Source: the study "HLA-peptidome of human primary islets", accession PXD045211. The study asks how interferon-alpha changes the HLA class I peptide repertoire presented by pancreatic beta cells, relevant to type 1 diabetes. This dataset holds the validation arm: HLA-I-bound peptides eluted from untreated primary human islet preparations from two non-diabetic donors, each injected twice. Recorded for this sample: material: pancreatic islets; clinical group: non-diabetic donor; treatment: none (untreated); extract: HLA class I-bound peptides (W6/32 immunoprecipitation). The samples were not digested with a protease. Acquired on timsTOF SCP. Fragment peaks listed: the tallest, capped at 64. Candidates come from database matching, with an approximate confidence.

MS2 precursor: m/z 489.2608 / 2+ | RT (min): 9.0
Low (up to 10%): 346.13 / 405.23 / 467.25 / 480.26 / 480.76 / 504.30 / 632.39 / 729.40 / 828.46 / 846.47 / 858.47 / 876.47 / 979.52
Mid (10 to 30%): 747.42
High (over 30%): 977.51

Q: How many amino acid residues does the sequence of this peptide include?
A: Residue count: 8.

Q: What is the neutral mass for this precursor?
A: A neutral mass of 976.507 Da follows from (m/z − 1.00728) × 2.

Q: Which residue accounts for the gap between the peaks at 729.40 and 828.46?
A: A residue mass of 99.07, that of valine (V), matches the observed gap of 99.06.

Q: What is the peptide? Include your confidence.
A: TEDKVRVM
Reliability: 99%
Alternative assignments: none in contention

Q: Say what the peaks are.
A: 346.13 [b3]; 405.23 [y3]; 480.26 [precursor-H2O^2+]; 480.76 [precursor-NH3^2+]; 504.30 [y4]; 632.39 [y5]; 729.40 [b6]; 747.42 [y6]; 828.46 [b7]; 858.47 [y7-H2O]; 876.47 [y7]; 977.51 [precursor]

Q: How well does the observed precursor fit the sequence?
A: Using the theoretical m/z of 489.2579, one obtains an error of +6.0 ppm.